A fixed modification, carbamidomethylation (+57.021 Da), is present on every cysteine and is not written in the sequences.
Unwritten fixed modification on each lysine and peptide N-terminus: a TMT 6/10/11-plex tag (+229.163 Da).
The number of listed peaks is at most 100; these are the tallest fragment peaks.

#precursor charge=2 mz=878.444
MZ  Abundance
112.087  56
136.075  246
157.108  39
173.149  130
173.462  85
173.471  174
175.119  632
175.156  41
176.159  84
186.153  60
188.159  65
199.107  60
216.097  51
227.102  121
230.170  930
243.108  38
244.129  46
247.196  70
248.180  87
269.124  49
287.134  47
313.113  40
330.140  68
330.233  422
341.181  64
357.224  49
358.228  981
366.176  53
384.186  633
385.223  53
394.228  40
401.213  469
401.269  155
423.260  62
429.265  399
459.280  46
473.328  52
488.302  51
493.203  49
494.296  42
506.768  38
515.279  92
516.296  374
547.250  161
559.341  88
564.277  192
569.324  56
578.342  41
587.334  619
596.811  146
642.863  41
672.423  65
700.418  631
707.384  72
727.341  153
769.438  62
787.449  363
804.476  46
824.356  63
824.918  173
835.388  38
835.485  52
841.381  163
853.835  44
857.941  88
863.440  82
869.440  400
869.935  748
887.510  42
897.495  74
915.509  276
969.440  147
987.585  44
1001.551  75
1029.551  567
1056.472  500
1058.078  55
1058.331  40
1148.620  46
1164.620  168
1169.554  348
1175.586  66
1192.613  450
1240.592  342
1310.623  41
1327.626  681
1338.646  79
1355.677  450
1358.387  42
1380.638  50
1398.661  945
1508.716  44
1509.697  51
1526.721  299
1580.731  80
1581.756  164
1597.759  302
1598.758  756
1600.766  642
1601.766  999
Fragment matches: 175.119 -> y1 +R, 401.213 -> y3 +PE, 564.277 -> y4 +Y, 727.341 -> y5 +Y, 841.381 -> y6 +N, 969.440 -> y7 +Q, 1056.472 -> y8 +S, 1169.554 -> y9 +L, 1240.592 -> y10 +A, 1327.626 -> y11 +S, 1398.661 -> y12 +A, 358.228 -> b1 +Q, 429.265 -> b2 +A, 516.296 -> b3 +S, 587.334 -> b4 +A, 700.418 -> b5 +L, 787.449 -> b6 +S, 915.509 -> b7 +Q, 1029.551 -> b8 +N, 1192.613 -> b9 +Y, 1355.677 -> b10 +Y, 157.108 -> y1-H2O, 287.134 -> y2-NH3, 384.186 -> y3-NH3, 547.250 -> y4-NH3, 824.356 -> y6-NH3, 569.324 -> b4-H2O, 769.438 -> b6-H2O, 897.495 -> b7-H2O, 1175.586 -> b9-NH3, 1338.646 -> b10-NH3, 330.233 -> a1, 401.269 -> a2, 488.302 -> a3, 559.341 -> a4, 672.423 -> a5, 887.510 -> a7, 1001.551 -> a8, 1164.620 -> a9, 869.440 -> p-H2O++, 869.935 -> p-NH3++, 199.107 -> int. PE-CO, 216.097 -> int. SQ, 227.102 -> int. PE, 243.108 -> int. QN, 330.140 -> int. SQN, 493.203 -> int. SQNY, 112.087 -> R-NH3 immonium, 136.075 -> Y immonium, 230.170 -> intact tag
Rank 1: QASALSQNYYPER (confident)
Modifications: only the fixed ones
Formula: C74[13C]4H119N20[15N]O25
Share of listed intensity explained: 71%
Cleavages seen: 11 of 12
Source protein: CRAL-TRIO domain-containing protein (CTHT_0016350, G0S286)
Taxon: Chaetomium thermophilum
Order taken from the database: P11-E12

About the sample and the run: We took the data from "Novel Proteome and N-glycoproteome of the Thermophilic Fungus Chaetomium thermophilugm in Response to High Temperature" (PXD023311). Organism of origin: Thermochaetoides thermophila. Sample details: strain: CGMCC 3.17990; material: mycelium; medium: CCM medium; time: 3 days growth; temperature: 30, 50 and 55 °C mixed in one TMT set; fraction: 1. Proteins were proteolysed with trypsin. Recorded with HCD fragmentation (instrument: Q Exactive Plus).